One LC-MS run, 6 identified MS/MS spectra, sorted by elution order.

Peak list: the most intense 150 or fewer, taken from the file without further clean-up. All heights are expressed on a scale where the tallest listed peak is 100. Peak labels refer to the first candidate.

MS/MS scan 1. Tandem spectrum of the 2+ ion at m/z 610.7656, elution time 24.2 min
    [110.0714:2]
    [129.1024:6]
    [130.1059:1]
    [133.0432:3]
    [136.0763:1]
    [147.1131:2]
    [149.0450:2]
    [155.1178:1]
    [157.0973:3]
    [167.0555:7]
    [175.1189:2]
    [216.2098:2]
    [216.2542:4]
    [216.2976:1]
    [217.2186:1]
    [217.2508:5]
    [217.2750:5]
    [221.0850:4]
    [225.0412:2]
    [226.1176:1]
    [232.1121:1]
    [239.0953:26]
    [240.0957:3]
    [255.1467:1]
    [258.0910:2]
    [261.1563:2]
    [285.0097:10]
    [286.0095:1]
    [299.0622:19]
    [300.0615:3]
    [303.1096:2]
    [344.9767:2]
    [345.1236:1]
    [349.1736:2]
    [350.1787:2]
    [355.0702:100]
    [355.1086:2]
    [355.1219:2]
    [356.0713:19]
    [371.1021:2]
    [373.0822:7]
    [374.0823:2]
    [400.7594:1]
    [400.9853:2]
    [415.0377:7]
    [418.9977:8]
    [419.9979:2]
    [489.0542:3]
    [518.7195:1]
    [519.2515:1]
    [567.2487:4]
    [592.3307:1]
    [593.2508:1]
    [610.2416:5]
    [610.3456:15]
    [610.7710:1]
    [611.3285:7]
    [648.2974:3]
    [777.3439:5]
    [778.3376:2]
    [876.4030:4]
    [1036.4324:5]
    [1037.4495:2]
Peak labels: imm. C(cam) (133.0432), a2 (157.0973), y1 (175.1189), b3 (345.1236), y8^2+ (518.7195), y4 (519.2515), y9^2+ (567.2487), y5 (648.2974), y6 (777.3439), y7 (876.4030), y8 (1036.4324)
What it could be:
* SPC(cam)VEEEQSR 90%
Theoretical neutral mass: 1219.5139 Da
Explained intensity: 10%

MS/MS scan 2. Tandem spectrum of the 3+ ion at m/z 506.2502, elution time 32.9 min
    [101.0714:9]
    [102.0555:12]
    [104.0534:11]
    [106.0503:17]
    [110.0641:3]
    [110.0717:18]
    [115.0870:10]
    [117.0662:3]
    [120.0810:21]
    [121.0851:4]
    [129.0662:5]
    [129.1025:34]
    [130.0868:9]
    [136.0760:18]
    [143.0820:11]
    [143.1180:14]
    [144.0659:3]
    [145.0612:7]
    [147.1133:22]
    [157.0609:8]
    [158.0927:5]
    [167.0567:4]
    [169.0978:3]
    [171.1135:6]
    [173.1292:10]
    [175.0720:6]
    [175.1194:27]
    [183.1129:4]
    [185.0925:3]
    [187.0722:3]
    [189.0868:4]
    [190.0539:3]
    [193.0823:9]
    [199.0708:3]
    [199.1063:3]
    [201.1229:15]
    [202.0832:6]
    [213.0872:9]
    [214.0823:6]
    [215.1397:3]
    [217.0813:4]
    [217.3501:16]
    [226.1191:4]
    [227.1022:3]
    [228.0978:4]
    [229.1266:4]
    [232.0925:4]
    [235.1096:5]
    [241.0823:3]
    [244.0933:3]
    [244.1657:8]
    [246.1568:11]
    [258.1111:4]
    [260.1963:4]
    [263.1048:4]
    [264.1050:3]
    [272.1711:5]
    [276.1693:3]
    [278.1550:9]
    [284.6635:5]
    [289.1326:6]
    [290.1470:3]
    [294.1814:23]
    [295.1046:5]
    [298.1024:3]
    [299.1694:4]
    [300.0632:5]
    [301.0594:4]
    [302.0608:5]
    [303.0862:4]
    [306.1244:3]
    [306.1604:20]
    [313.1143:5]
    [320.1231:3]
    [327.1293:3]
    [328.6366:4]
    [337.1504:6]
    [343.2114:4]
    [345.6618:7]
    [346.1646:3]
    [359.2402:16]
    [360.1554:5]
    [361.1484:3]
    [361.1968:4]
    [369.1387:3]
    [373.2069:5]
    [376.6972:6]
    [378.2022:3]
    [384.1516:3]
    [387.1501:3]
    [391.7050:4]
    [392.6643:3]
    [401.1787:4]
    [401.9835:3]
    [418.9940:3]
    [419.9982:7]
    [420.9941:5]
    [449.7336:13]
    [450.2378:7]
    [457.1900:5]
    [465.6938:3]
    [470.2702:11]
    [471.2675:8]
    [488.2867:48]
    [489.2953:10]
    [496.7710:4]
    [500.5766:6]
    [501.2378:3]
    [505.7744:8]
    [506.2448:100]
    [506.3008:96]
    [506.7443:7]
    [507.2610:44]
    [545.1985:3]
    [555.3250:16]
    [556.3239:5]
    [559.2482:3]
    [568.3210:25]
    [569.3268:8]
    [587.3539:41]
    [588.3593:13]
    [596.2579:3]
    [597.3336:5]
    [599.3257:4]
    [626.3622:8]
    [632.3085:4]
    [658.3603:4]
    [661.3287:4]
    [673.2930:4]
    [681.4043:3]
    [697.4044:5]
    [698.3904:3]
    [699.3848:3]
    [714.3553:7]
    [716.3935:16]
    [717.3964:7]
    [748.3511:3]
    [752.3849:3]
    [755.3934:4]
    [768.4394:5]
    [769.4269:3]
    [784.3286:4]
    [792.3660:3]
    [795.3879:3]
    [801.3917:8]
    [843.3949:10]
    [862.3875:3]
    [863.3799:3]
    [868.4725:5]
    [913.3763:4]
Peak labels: imm. Q (101.0714), imm. E (102.0555), y1-17 (158.0927), y1 (175.1194), b2 (202.0832), y2-17 (229.1266), y2 (246.1568), y5^2+ (294.1814), b7-17^2+ (328.6366), b7^2+ (337.1504), y3 (359.2402), b8-17^2+ (392.6643), b8^2+ (401.1787), b9-17^2+ (457.1900), y4-18 (470.2702), y4 (488.2867), parent-17^3+ (500.5766), b6 (559.2482), y5 (587.3539), y5 isotope (588.3593), b7 (673.2930), y6-18 (698.3904), y6 (716.3935), y6 isotope (717.3964), b8-17 (784.3286), b9-17 (913.3763)
What it could be:
* SNKDGGNQEVEIAR 99%
Theoretical neutral mass: 1515.7277 Da
Explained intensity: 23%

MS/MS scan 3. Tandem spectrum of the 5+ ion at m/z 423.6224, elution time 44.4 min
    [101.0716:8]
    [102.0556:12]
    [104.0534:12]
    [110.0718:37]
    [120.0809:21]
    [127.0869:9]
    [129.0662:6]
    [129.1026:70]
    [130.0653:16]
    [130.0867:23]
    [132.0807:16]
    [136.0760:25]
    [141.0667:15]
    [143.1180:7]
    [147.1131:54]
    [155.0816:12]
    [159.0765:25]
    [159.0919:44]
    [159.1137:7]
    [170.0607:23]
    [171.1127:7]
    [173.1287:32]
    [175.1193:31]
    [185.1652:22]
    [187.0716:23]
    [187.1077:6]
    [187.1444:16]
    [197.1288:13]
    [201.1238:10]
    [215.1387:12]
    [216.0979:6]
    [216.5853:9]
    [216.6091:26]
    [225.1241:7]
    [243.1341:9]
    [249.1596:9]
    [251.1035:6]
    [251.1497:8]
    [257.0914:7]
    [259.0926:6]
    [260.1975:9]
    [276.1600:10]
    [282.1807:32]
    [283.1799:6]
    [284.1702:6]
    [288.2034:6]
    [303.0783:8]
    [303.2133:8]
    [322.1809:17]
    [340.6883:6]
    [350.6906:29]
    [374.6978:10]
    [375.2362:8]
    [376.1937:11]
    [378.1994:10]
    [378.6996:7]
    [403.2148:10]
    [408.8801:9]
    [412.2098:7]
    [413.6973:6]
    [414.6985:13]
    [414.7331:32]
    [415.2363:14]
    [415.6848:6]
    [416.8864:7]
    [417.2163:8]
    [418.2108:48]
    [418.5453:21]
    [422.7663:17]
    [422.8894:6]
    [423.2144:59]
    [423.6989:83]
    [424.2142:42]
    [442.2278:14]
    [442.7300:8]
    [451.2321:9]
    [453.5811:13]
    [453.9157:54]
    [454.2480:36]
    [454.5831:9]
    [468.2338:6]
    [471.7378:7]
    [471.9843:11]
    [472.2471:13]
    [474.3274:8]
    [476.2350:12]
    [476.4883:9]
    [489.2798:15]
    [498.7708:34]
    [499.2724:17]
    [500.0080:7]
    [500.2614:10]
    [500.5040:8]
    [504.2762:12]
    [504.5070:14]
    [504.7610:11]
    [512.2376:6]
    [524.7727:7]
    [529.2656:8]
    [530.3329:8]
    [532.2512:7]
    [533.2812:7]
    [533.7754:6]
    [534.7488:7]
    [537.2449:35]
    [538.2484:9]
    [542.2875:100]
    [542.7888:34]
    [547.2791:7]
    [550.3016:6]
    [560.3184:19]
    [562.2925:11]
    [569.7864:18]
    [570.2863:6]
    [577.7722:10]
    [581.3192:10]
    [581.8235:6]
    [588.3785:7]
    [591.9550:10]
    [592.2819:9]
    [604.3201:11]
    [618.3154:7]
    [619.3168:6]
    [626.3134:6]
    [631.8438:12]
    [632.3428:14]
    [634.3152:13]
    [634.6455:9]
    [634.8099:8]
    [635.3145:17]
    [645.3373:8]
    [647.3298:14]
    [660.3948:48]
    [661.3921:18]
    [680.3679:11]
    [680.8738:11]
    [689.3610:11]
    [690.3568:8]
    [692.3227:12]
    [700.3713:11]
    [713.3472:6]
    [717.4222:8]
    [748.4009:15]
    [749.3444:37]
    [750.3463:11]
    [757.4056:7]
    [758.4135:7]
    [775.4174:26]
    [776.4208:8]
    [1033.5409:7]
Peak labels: imm. Q (101.0716), imm. H (110.0718), y1-18 (129.1026), y1-17 (130.0867), imm. Y (136.0760), y1 (147.1131), a2 (185.1652), y2 (284.1702), y6^2+ (374.6978), y4 (472.2471), y9^2+ (524.7727), b9^2+ (533.7754), y5 (635.3145), y6 (748.4009)
What it could be:
* VLYRPDGQHDGKLYSTHK 90%
Theoretical neutral mass: 2113.0705 Da
Explained intensity: 13%

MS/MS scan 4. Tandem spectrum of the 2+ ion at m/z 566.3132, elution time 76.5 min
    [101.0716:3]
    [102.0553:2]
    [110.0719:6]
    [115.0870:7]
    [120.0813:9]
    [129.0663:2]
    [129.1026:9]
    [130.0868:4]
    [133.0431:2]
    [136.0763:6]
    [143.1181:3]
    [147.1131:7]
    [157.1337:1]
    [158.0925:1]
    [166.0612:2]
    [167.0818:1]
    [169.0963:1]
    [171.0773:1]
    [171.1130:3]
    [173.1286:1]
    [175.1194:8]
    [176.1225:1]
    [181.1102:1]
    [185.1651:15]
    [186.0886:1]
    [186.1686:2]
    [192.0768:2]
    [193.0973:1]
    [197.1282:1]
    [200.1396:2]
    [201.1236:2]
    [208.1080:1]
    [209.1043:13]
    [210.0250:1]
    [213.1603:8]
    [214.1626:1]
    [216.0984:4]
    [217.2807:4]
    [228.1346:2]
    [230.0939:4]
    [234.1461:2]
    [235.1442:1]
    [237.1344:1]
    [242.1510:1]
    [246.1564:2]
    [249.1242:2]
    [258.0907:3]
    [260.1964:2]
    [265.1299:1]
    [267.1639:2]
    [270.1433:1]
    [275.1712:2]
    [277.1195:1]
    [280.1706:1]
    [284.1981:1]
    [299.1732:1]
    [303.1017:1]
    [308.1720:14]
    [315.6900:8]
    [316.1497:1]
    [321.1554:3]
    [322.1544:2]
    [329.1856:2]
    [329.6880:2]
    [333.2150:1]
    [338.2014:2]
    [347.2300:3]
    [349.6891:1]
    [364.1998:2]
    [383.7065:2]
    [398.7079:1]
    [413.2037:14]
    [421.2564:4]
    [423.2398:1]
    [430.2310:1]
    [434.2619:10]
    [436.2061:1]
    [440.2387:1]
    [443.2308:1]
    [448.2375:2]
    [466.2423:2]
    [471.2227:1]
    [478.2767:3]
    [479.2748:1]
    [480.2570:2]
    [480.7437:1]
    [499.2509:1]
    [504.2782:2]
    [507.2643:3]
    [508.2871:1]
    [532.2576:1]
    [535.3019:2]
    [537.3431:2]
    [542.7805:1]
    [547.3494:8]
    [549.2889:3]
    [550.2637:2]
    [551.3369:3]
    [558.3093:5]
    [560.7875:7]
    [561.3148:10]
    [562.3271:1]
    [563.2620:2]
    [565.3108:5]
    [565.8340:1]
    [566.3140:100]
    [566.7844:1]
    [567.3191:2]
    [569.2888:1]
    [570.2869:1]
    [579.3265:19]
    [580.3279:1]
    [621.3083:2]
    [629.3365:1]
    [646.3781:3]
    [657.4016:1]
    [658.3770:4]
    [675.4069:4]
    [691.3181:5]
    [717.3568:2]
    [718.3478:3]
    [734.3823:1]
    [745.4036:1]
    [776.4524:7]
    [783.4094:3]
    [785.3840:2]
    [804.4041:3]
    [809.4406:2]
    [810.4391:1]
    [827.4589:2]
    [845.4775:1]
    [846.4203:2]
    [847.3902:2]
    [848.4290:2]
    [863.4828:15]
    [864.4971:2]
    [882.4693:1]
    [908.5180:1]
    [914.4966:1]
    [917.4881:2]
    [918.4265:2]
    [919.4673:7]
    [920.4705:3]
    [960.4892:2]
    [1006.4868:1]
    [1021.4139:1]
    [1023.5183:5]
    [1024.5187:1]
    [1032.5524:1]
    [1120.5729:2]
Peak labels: imm. E (102.0553), imm. H (110.0719), a2 (185.1651), a2 isotope (186.1686), b2 (213.1603), b2 isotope (214.1626), b3 (284.1981), y3 (316.1497), y4 (413.2037), y5-18 (532.2576), y5 (550.2637), parent^2+ (566.3140), y7 (734.3823), y8 (848.4290), y9 (919.4673), y9 isotope (920.4705), y10 (1032.5524)
What it could be:
* VLANLAHPPAE 90%
Theoretical neutral mass: 1130.6084 Da
Explained intensity: 30%
Probable co-eluting peptide: AHVIGTPC(cam)STQISSLK (3+), giving y1 (147.1131), b2 (209.1043), y2 (260.1964), b3 (308.1720), y3 (347.2300), b4 (421.2564), y4 (434.2619), b5 (478.2767), y5 (547.3494), b6 (579.3265), y6 (675.4069), y7 (776.4524), y8 (863.4828), y9 (1023.5183), y10 (1120.5729)

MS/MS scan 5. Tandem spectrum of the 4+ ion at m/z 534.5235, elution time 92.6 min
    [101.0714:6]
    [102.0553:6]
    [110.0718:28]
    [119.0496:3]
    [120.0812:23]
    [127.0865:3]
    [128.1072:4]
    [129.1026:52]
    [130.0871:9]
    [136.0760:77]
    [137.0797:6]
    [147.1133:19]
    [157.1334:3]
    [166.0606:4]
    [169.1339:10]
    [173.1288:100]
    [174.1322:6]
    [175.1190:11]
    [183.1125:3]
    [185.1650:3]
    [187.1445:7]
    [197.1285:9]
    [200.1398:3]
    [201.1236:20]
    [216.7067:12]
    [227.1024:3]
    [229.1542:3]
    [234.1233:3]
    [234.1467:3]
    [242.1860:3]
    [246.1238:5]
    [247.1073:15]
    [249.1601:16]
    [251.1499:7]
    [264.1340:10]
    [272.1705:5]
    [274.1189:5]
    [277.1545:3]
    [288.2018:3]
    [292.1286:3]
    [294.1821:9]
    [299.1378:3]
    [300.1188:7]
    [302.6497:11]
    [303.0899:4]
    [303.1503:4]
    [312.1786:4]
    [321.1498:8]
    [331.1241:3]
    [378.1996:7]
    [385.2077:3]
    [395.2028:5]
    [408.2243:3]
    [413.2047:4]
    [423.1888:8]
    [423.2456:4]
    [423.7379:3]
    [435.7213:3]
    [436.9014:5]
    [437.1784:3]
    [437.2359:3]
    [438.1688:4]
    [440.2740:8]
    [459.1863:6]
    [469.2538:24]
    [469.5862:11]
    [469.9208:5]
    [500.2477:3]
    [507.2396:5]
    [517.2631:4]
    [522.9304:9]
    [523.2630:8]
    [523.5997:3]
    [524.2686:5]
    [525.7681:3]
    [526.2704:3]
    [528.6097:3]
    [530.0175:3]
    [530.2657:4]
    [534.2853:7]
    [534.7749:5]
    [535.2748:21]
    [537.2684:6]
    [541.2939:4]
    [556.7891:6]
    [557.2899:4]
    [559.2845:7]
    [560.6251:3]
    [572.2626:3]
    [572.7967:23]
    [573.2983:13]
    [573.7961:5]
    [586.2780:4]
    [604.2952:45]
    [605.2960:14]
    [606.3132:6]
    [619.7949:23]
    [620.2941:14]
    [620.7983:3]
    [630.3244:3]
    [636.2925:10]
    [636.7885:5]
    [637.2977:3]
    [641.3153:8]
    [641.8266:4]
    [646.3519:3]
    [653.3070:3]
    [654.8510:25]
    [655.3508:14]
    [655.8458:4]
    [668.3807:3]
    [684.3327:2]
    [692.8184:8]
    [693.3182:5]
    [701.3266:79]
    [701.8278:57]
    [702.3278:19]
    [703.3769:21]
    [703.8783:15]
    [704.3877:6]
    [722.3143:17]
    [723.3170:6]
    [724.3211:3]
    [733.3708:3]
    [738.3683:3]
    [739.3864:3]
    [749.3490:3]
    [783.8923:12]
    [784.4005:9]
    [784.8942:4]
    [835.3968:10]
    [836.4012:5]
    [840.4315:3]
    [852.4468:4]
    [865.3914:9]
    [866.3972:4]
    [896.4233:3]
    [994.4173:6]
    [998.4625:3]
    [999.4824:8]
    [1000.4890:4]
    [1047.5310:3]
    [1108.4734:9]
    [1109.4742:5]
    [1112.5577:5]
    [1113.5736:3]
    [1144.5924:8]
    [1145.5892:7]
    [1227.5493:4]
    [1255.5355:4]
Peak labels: a1 (101.0714), imm. E (102.0553), imm. H (110.0718), y1 (175.1190), y2 (312.1786), y3-17 (423.2456), y11^3+ (436.9014), y11^3+ isotope (437.2359), y3 (440.2740), b4 (459.1863), y12^3+ (469.2538), y12^3+ isotope (469.5862), y12^3+ 2nd isotope (469.9208), y8^2+ (500.2477), parent-18^4+ (530.0175), parent-17^4+ (530.2657), y9^2+ (556.7891), y9^2+ isotope (557.2899), b5 (572.2626), y11^2+ (654.8510), y11^2+ isotope (655.3508), y5 (668.3807), y12^2+ (703.3769), y12^2+ isotope (703.8783), y8 (999.4824), y8 isotope (1000.4890), y9 (1112.5577)
What it could be:
* QSENISAPPVLSEDIDKHR 95%
Theoretical neutral mass: 2134.0655 Da
Explained intensity: 17%

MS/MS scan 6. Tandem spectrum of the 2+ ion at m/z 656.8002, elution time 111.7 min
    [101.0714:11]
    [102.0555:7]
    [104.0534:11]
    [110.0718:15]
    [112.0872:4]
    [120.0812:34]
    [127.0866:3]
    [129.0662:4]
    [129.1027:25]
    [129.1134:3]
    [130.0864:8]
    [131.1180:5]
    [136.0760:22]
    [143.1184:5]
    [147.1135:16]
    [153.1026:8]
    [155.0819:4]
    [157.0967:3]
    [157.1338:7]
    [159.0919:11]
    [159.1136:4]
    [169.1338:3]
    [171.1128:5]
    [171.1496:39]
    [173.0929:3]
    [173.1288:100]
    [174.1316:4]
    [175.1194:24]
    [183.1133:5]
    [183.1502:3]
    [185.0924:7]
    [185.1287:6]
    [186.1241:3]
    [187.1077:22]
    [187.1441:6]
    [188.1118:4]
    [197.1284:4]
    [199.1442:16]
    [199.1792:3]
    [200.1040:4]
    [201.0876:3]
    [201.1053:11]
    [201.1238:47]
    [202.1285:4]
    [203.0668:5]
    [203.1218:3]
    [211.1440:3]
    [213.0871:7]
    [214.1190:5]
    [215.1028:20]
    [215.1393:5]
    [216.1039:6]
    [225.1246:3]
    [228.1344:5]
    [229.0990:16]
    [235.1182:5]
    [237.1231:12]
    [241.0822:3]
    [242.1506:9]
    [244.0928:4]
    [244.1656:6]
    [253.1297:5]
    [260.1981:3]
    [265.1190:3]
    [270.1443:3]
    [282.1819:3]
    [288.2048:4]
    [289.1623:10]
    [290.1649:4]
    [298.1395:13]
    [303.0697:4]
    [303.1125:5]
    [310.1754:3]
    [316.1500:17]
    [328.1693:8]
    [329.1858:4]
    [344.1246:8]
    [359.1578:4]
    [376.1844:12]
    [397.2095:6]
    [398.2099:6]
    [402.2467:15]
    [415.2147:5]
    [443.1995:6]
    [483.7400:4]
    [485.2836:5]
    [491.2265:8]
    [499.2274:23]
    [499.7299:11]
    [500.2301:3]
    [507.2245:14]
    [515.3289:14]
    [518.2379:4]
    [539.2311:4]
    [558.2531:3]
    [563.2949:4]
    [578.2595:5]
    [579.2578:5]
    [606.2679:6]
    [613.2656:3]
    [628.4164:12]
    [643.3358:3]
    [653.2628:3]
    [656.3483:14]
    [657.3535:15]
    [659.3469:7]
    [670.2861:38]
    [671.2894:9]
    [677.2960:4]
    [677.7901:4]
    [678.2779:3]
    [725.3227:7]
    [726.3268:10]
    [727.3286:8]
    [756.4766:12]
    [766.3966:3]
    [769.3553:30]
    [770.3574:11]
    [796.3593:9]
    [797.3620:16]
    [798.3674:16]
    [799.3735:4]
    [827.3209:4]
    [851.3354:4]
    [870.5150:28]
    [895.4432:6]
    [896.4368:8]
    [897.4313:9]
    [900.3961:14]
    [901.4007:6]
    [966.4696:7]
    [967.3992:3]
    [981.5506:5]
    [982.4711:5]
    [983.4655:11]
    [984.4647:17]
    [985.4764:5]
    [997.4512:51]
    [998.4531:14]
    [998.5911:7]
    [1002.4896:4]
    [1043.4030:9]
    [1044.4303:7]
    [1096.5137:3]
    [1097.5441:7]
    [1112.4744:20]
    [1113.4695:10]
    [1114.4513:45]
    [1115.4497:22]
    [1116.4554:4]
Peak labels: imm. M (104.0534), y1-18 (129.1027), y1-17 (130.0864), imm. Y (136.0760), y1 (147.1135), a2 (173.1288), a2 isotope (174.1316), b2-18 (183.1133), b2 (201.1238), b2 isotope (202.1285), b3-18 (298.1395), b3 (316.1500), internal PMV (328.1693), y3-17 (359.1578), y3 (376.1844), internal DPMV (443.1995), y8^2+ (499.2274), y8^2+ isotope (499.7299), y8^2+ 2nd isotope (500.2301), y4 (507.2245), y5-17 (653.2628), y5 (670.2861), y5 isotope (671.2894), y6 (769.3553), y6 isotope (770.3574), y7 (900.3961), y7 isotope (901.4007), y8 (997.4512), y8 isotope (998.4531), y9 (1112.4744), y9 isotope (1113.4695)
What it could be:
* SLDPMVYMNDK 99%
Theoretical neutral mass: 1311.5839 Da
Explained intensity: 37%
Probable co-eluting peptide: DSLQNQLINIR (2+), giving y1 (175.1194), b2 (203.0668), y2 (288.2048), y3 (402.2467), y4 (515.3289), b5 (558.2531), y5 (628.4164), y6 (756.4766), y7 (870.5150)

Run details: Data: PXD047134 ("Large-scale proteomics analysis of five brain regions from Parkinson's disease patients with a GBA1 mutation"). Organism of origin: Homo sapiens. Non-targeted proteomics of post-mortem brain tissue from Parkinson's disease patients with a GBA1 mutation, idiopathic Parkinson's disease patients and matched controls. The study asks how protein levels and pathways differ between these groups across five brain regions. Tissue lysed in 5% SDS, S-Trap digestion with trypsin, nanoUPLC C18 (T3 HSS) 150 min gradient, Q Exactive HFX, data-dependent acquisition Top20. The sample: material: brain tissue; clinical group: idiopathic Parkinson's disease. The enzyme used for digestion was trypsin. Ion dissociation was performed by HCD.